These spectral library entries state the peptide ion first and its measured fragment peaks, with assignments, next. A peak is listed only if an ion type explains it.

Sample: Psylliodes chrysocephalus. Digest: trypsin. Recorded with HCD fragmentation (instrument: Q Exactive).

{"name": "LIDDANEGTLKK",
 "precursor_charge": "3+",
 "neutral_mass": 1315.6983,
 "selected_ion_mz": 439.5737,
 "masses": [102.055, 129.102, 130.086, 141.066, 147.113, 159.076, 186.088, 199.180, 201.124, 203.066, 227.176, 229.118, 231.061, 244.090, 275.206, 302.097, 344.146, 388.293, 422.226, 430.748, 488.257, 489.341, 528.257, 536.768, 537.262, 545.772, 546.362, 602.313, 657.388, 675.401, 789.445, 843.448, 844.458, 860.481, 975.508, 1090.544],
 "heights": [4, 30, 13, 2, 22, 8, 2, 100, 8, 14, 16, 6, 35, 2, 10, 9, 3, 3, 3, 19, 12, 3, 3, 4, 10, 49, 24, 15, 3, 13, 18, 2, 2, 10, 4, 3],
 "ion": ["immonium E", "y1-H2O", "y1-NH3", "int. GT-H2O", "y1", "int. GT", "int. AN", "a2", "int. ID-CO", "int. DD-CO", "b2", "int. ID", "int. DD", "int. NE", "y2", "int. DDA", "int. IDD", "y3", "y8-NH3^2", "y8^2", "y9^2", "y4", "b5", "y10-H2O^2", "y10-NH3^2", "y10^2", "y5", "y11^2", "y6-H2O", "y6", "y7", "y8-NH3", "y8-NH3+i", "y8", "y9", "y10"]}
Match confidence: secure

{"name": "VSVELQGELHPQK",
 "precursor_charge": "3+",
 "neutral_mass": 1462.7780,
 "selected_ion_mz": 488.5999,
 "masses": [101.071, 102.055, 129.102, 130.086, 147.113, 159.113, 187.108, 258.146, 268.165, 316.150, 372.224, 460.236, 525.292, 580.808, 589.814, 639.340, 682.863, 683.362, 808.431, 919.466, 936.492, 1049.570],
 "heights": [22, 13, 47, 27, 44, 100, 83, 14, 16, 34, 80, 27, 22, 19, 22, 13, 17, 24, 67, 19, 26, 17],
 "ion": ["immonium Q", "immonium E", "y1-H2O", "y1-NH3", "y1", "a2", "b2", "y2-NH3", "b3-H2O", "int. SVE", "y3", "y8-NH3^2", "y9^2", "y10-H2O^2", "y10^2", "y11^2", "y12^2", "y12^2+i", "y7", "y8-NH3", "y8", "y9"]}
Match confidence: secure

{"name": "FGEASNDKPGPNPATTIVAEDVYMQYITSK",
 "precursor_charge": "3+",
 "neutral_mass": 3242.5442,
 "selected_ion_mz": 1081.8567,
 "masses": [334.139, 335.194, 366.177, 405.176, 448.278, 611.341, 691.818, 721.278, 733.339, 739.400, 783.864, 792.866, 840.403, 849.384, 870.437, 1033.505, 1056.505, 1132.576, 1214.542, 1247.590, 1376.644, 1411.662, 1447.682, 1546.747, 1659.805],
 "heights": [23, 49, 15, 18, 23, 25, 21, 19, 19, 24, 64, 15, 25, 30, 42, 73, 16, 24, 27, 40, 62, 14, 92, 100, 12],
 "ion": ["b3", "y3", "int. PGPN", "b4", "y4", "y5", "b14^2", "b7", "b15-H2O^2", "y6", "b16-H2O^2", "b16^2", "b17-H2O^2", "b8", "y7", "y8", "b21^2", "y9", "b12", "y10", "y11", "y26-NH3^2", "y12", "y13", "y14"]}
Match confidence: secure